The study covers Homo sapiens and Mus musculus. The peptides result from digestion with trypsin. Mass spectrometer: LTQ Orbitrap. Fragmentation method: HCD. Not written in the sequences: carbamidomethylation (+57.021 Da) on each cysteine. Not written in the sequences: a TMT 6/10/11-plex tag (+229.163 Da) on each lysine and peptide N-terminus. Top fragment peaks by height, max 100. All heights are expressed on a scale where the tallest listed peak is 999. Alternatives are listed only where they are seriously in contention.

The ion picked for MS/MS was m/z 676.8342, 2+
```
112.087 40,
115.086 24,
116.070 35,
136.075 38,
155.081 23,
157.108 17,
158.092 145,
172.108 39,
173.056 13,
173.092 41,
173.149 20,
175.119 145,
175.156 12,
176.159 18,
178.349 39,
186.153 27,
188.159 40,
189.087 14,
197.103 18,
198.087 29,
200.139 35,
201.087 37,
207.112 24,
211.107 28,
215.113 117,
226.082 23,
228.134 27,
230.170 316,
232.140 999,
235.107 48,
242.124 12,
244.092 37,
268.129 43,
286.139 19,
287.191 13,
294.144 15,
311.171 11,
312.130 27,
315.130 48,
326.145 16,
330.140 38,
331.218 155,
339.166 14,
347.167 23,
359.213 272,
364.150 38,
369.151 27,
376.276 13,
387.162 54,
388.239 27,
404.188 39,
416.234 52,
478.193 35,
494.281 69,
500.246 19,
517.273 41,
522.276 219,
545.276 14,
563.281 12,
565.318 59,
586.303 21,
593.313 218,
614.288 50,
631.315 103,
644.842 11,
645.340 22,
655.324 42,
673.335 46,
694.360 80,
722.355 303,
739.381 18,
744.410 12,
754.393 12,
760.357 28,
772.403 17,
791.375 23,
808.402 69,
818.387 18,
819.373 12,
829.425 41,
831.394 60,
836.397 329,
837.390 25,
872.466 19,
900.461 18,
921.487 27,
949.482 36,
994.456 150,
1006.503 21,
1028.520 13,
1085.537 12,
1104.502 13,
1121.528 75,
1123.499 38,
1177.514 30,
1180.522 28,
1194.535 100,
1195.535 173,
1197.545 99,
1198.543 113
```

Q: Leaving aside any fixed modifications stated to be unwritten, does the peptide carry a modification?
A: No reportable modification.

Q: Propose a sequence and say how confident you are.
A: EYAENIGDGR
P(correct): 0.99

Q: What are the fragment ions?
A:
232.140  y2
836.397  b5
230.170  intact tag
722.355  b4
359.213  b1
522.276  b2
593.313  b3
331.218  a1
994.456  y9
175.119  y1
158.092  y1-NH3
215.113  y2-NH3
631.315  y6
694.360  a4
1121.528  b8
808.402  a5
494.281  a2
831.394  y8
565.318  a3
387.162  y4-NH3
614.288  y6-NH3
315.130  internal AEN
235.107  internal YA
517.273  y5
173.092  internal AE-CO
112.087  Imm-R-NH3
404.188  y4
364.150  internal YAE
136.075  Imm-Y
330.140  y3-NH3
201.087  internal AE
244.092  internal EN
949.482  b6
200.139  internal NI-CO
478.193  internal YAEN
760.357  y7
921.487  a6
228.134  internal NI
207.112  internal YA-CO
226.082  internal EN-H2O
347.167  y3
1006.503  b7
500.246  y5-NH3
286.139  internal IGD
818.387  b5-H2O
157.108  y1-H2O
1104.502  b8-NH3
173.056  internal GD
819.373  b5-NH3